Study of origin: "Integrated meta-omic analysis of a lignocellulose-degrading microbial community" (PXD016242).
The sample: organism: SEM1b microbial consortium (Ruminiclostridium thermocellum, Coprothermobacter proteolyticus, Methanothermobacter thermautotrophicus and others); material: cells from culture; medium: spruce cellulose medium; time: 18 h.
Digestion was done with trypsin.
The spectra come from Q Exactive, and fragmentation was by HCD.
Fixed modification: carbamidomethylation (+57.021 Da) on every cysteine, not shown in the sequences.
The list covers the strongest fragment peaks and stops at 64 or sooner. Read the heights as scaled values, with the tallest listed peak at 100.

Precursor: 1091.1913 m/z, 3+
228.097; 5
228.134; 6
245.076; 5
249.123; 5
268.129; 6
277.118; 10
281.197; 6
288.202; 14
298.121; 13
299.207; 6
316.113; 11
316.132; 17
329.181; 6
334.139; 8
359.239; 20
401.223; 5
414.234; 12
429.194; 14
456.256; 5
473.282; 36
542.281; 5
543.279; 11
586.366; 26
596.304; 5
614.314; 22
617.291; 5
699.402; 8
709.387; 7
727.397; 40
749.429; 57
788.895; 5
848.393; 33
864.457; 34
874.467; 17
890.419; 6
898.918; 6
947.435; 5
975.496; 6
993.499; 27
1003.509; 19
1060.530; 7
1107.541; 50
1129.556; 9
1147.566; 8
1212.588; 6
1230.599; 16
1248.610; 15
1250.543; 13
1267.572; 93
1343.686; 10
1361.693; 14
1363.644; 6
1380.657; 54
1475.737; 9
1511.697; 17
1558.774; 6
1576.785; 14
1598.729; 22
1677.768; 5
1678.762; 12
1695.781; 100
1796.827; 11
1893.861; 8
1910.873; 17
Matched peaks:
288.202	y2 +LR
359.239	y3 +A
473.282	y4 +N
586.366	y5 +L
749.429	y6 +Y
864.457	y7 +D
993.499	y8 +E
1107.541	y9 +N
1267.572	y10 +C
1380.657	y11 +L
1511.697	y12 +M
1598.729	y13 +S
1695.781	y14 +P
848.393	y14++
1796.827	y15 +T
898.918	y15++
1910.873	y16 +N
299.207	b3 +GKL
414.234	b4 +D
543.279	b5 +E
614.314	b6 +A
727.397	b7 +I
874.467	b8 +F
1003.509	b9 +E
1060.530	b10 +G
1147.566	b11 +S
1248.610	b12 +T
1361.693	b13 +I
1475.737	b14 +N
1576.785	b15 +T
788.895	b15++
456.256	y4-NH3
975.496	y8-H2O
1250.543	y10-NH3
1677.768	y14-H2O
1678.762	y14-NH3
1893.861	y16-NH3
281.197	b3-H2O
596.304	b6-H2O
709.387	b7-H2O
1129.556	b11-H2O
1230.599	b12-H2O
1343.686	b13-H2O
1558.774	b15-H2O
699.402	a7
228.134	internal-IN
245.076	internal-DE
249.123	internal-FE-CO
277.118	internal-FE
298.121	internal-PSM-H2O
316.113	internal-DEA
316.132	internal-PSM
329.181	internal-TIN
334.139	internal-FEG
Rank 1: GKLDEAIFEGSTINTPSMLCNEDYLNALR
Est. probability: 99%
Modified residues: only the fixed ones | Monoisotopic mass: 3270.5537 Da | Mass error: -0.5 ppm | Measured neutral mass: 3270.552 Da